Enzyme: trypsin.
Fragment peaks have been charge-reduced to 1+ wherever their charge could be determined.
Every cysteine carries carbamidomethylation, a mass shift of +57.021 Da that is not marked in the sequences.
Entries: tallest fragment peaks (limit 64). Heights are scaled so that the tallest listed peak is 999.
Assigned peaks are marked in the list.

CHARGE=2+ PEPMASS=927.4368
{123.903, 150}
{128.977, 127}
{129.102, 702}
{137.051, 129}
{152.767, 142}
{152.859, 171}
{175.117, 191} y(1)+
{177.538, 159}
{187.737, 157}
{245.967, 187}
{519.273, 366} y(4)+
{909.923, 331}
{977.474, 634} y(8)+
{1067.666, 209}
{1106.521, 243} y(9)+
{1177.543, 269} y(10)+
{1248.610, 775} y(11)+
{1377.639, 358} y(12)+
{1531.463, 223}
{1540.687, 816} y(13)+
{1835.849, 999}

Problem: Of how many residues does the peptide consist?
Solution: The peptide has 16 residues.

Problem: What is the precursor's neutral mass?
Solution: Computed: 1852.859 Da. Method: (m/z − 1.00728) × 2.

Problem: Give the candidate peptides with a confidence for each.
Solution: QGKYEAAETLEDCALR
Confidence in the match: 0.99